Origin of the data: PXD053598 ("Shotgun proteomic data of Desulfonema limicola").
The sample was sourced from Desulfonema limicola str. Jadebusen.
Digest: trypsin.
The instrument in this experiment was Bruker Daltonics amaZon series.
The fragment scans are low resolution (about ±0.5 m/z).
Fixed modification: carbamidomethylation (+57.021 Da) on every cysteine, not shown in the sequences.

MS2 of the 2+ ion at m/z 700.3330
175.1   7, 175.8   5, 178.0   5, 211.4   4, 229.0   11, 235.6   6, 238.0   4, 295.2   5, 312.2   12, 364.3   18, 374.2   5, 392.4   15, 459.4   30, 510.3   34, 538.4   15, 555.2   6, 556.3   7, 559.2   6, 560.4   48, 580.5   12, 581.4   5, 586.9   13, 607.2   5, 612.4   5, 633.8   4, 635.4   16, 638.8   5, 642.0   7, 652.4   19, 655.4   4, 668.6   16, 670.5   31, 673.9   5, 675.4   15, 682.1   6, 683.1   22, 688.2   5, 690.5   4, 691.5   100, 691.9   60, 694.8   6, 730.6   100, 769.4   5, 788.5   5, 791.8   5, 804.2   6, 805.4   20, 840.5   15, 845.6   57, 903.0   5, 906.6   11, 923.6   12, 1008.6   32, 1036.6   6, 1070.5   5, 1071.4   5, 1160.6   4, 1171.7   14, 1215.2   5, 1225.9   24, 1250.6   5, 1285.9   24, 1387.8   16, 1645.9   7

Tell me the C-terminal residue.
Arginine (R).

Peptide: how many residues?
Its length is 12 residues.

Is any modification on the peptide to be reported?
No, there is none to report.

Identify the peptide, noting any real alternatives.
GGNYYDGLTFHR
Reliability: very strong, 99%
Could also be: -

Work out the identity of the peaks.
mz,ion
691.5,prec-18^2+
730.6,y6
845.6,y7
560.4,y4
1008.6,y8
670.5,b6
459.4,y3
1285.9,y10
652.4,b6-18
364.3,a4
840.5,b8
538.4,b5-17
392.4,b4
1171.7,y9
312.2,y2
923.6,b9-18
1070.5,b10-18
374.2,b4-18
211.4,b3-18

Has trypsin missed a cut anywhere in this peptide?
None present.

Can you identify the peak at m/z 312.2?
m/z 312.2 is assigned as y2, that is, the last 2 residues (HR), charge 1+.